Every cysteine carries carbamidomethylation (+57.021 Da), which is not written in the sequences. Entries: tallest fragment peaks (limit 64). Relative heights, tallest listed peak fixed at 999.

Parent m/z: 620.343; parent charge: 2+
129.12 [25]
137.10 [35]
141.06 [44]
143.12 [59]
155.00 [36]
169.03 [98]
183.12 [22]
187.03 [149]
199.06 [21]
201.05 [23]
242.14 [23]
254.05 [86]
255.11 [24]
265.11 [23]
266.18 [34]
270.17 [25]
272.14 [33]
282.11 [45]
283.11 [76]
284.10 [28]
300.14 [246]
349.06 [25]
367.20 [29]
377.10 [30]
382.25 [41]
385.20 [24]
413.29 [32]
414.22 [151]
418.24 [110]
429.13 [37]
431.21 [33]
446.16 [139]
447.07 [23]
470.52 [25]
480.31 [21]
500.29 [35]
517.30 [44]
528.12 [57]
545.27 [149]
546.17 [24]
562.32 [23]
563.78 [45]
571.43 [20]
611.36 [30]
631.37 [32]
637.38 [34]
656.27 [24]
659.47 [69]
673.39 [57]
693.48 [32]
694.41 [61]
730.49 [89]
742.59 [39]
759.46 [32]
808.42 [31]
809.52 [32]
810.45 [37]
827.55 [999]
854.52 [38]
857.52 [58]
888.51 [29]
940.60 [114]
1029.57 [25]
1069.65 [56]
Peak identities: 137.10 y1-H2O; 155.00 y1; 169.03 b2-H2O; 187.03 b2; 265.11 y2-H2O; 266.18 y2-NH3; 272.14 a3; 282.11 b3-H2O; 283.11 y2; 300.14 b3; 382.25 y3; 385.20 a4; 413.29 b4; 414.22 y7(2+); 545.27 y4; 546.17 y4 isotope; 659.47 y5; 730.49 y6; 810.45 y7-NH3; 827.55 y7; 940.60 y8
Candidate: EGIIPANYVQK[Label:13C(6)15N(2)]
Estimated confidence: very high
Organism: Homo sapiens
Precursor neutral mass: 1238.671 Da
Order not fixed by the main ion series: E1-G2

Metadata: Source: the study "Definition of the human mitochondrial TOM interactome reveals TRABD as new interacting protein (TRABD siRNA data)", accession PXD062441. Source organism: Homo sapiens. Experimental condition: strain: HEK293 Flp-In T-REx; material: whole cell lysate; medium: SILAC DMEM high glucose with 10% dialyzed FBS; time: 72 h after siRNA transfection; silac mix: TRABD siRNA versus non-targeting siRNA. Protease: trypsin. The measurements used Orbitrap Ascend as the mass spectrometer and HCD for fragmentation. The fragment scans are low resolution (about ±0.5 m/z).